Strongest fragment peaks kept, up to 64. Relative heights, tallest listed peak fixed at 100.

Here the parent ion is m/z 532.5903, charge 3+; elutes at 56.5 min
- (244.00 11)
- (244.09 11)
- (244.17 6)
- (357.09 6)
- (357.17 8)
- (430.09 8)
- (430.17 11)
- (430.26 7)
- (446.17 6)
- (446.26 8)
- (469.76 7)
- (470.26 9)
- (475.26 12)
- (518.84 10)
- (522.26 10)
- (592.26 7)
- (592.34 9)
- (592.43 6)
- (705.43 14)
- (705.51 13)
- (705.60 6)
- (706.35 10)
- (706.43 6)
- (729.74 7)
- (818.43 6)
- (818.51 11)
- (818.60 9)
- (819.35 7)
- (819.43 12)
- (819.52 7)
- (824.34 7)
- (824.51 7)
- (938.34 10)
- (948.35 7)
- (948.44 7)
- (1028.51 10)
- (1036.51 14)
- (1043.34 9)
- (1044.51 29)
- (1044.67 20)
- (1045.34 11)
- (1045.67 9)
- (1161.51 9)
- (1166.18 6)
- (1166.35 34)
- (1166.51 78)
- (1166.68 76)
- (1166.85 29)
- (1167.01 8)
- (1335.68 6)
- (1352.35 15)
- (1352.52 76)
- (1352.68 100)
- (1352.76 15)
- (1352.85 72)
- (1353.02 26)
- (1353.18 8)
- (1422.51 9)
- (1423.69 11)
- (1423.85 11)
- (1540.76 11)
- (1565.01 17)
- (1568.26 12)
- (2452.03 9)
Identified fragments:
| m/z | ion |
|---|---|
| 446.26 | y4+ |
| 824.51 | y7+ +HQI |
| 938.34 | y8+ +N |
| 469.76 | y8++ |
| 1166.51 | y10+ +ID |
| 1352.68 | y11+ +W |
| 1423.69 | y12+ +A |
| 475.26 | y12+++ |
| 244.09 | b3+ +DGA |
| 430.17 | b4+ +W |
| 1036.51 | y9-NH3+ |
| 1335.68 | y11-NH3+ |
Peptide: DGAWIDNHQIEAAR
Estimated probability: 95%
Modifications: none
Elemental formula: C68H102N22O23
Monoisotopic mass: 1594.7488 Da
Precursor error: +0.2 ppm
Bond coverage: 6 of 13
Observed mass: 1594.749 Da
Order not fixed by the main ion series: D1-G2, I5-D6, H8-I10, E11-R14

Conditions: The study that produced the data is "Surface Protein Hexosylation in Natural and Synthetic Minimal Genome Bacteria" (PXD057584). Organisms in this study: Mycoplasmoides genitalium G37 and Mycoplasma mycoides subsp. capri str. GM12. Conditions of this sample: strain: JCVI-Syn3A; material: membrane-enriched cell fraction; genotype: synthetic minimal genome; medium: SP4 medium with 3 mg/mL maltose; time: stationary phase; extract: trypsin/Lys-C digest, C18 cleanup. Proteolysis: trypsin. Spectra from LTQ Orbitrap Velos Pro. Expect fragment mass errors of up to 0.5 m/z.